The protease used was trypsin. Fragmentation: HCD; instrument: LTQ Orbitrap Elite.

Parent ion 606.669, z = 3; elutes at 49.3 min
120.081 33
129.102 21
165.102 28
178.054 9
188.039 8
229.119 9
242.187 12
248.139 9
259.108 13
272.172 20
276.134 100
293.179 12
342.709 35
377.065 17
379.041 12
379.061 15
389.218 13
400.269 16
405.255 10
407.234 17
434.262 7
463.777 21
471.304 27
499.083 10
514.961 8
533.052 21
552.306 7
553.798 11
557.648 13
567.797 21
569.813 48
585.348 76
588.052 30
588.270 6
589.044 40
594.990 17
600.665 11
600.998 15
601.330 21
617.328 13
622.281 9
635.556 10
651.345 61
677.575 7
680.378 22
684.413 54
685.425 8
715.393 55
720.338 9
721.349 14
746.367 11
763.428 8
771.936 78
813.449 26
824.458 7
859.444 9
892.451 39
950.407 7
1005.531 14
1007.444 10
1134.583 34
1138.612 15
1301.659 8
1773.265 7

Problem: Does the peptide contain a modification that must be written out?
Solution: Negative.

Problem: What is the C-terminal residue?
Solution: Arginine, symbol R.

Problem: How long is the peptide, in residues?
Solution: Its length is 15 residues.

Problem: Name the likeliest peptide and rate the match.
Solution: {"FQIKYPDIEVNAKPR": "99%"}

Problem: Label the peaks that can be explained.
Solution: 120.081 Imm-F, 229.119 DI internal, 242.187 IK internal, 248.139 a2, 259.108 b2-NH3, 272.172 y2, 276.134 b2, 293.179 y5++, 342.709 y6++, 389.218 b3, 400.269 y3, 407.234 y7++, 463.777 y8++, 471.304 y4, 514.961 y13+++, 557.648 y14+++, 567.797 b9++, 569.813 y10++, 585.348 y5, 600.665 p-H2O+++, 600.998 p-NH3+++, 601.330 p-NH3+++ M+1, 617.328 b10++, 651.345 y11++, 680.378 b5, 684.413 y6, 715.393 y12++, 763.428 y13-NH3++, 771.936 y13++, 813.449 y7, 892.451 b7, 1005.531 b8, 1134.583 b9, 1138.612 y10